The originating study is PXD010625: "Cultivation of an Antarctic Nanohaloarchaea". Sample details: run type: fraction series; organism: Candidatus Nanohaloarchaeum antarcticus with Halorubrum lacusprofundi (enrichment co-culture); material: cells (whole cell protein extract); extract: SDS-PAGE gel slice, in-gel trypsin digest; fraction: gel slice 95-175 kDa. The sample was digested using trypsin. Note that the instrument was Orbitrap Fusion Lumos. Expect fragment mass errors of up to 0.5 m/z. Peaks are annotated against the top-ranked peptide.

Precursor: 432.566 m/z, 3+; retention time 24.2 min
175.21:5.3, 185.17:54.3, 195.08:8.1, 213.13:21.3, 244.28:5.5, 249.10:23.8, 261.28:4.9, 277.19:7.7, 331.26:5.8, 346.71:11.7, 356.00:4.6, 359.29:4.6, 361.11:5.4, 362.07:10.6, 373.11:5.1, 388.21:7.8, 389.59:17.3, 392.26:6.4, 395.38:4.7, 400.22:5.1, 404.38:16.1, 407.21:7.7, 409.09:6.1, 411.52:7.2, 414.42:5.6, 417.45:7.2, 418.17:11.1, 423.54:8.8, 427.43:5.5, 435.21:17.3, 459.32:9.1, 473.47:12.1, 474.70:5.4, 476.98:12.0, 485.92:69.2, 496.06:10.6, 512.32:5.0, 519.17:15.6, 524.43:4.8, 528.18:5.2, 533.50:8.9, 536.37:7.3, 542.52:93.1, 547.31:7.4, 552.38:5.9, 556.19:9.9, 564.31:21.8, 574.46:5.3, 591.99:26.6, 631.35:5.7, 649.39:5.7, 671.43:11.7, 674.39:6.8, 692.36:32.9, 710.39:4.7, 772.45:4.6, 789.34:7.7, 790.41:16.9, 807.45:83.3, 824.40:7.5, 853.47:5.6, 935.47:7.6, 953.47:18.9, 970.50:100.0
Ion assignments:
y(2)	261.28
y(4)	435.21
y(5)	564.31
y(6)	692.36
y(6)++	346.71
y(7)	807.45
y(7)++	404.38
y(8)	970.50
y(8)++	485.92
y(9)++	542.52
y(9)+++	362.07
y(10)++	591.99
b(2)	213.13
y(4)-NH3	418.17
y(6)-H2O	674.39
y(7)-NH3	790.41
y(8)-NH3	953.47
y(8)-H2O++	476.98
y(9)-H2O++	533.50
b(2)-H2O	195.08
a(2)	185.17
Match: LVIYDKESSNK
Probability: 99%
Close rivals: none
Formula: C57H94N14O20
Theoretical neutral mass: 1294.6769 Da
Intensity explained: 67%
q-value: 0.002
Precursor neutral mass: 1294.676 Da